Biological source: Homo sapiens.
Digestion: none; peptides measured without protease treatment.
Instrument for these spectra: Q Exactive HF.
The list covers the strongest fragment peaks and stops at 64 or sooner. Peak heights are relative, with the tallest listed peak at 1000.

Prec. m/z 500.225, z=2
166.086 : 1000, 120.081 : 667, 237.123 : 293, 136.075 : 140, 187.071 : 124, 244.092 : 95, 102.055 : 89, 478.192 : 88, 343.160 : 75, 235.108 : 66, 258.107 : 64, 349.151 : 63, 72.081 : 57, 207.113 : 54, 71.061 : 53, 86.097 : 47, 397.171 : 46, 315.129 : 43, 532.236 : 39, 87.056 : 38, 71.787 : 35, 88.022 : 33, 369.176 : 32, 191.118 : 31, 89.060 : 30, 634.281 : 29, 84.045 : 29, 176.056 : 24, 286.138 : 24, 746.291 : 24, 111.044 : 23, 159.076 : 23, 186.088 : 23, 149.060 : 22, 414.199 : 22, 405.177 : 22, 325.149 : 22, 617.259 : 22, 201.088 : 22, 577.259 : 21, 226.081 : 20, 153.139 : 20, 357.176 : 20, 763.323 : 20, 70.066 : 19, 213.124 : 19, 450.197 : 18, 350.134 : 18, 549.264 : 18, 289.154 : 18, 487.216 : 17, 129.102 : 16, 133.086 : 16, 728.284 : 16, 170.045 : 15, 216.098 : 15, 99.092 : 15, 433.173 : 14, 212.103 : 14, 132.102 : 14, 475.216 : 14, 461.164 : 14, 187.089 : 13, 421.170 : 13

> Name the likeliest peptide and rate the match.
YANEVGEAF (confidence 99%)

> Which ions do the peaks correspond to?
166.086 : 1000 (y1), 120.081 : 667 (imm F), 237.123 : 293 (y2), 136.075 : 140 (imm Y), 187.071 : 124 (int(GE)), 244.092 : 95 (int(NE)), 102.055 : 89 (imm E), 478.192 : 88 (b4), 343.160 : 75 (int(NEV)), 235.108 : 66 (b2), 258.107 : 64 (int(GEA)), 349.151 : 63 (b3), 72.081 : 57 (imm V), 207.113 : 54 (a2), 71.061 : 53 (?), 86.097 : 47 (?), 397.171 : 46 (?), 315.129 : 43 (int(ANE)), 532.236 : 39 (?), 87.056 : 38 (imm N), 71.787 : 35 (?), 88.022 : 33 (?), 369.176 : 32 (?), 191.118 : 31 (?), 89.060 : 30 (?), 634.281 : 29 (b6), 84.045 : 29 (imm E-H2O), 176.056 : 24 (?), 286.138 : 24 (int(EVG)), 746.291 : 24 (b7-NH3), 111.044 : 23 (?), 159.076 : 23 (int(GE-CO)), 186.088 : 23 (int(AN)), 149.060 : 22 (?), 414.199 : 22 (int(ANEV)), 405.177 : 22 (y4-H2O), 325.149 : 22 (int(NEV-H2O)), 617.259 : 22 (b6-NH3), 201.088 : 22 (int(EA)), 577.259 : 21 (b5), 226.081 : 20 (int(NE-H2O)), 153.139 : 20 (?), 357.176 : 20 (int(VGEA)), 763.323 : 20 (b7), 70.066 : 19 (?), 213.124 : 19 (?), 450.197 : 18 (a4), 350.134 : 18 (?), 549.264 : 18 (a5), 289.154 : 18 (?), 487.216 : 17 (?), 129.102 : 16 (?), 133.086 : 16 (?), 728.284 : 16 (?), 170.045 : 15 (?), 216.098 : 15 (int(NE-CO)), 99.092 : 15 (?), 433.173 : 14 (?), 212.103 : 14 (?), 132.102 : 14 (?), 475.216 : 14 (?), 461.164 : 14 (b4-NH3), 187.089 : 13 (?), 421.170 : 13 (?)

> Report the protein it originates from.
Mitochondrial fission process protein 1 (MTFP1, Q9UDX5), residues 24 to 32.

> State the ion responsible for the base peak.
Ion y1 is the peak at m/z 166.086: the last residue (F), charge 1+.

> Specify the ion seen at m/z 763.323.
m/z 763.323 is assigned as b7, that is, the first 7 residues (YANEVGE), charge 1+.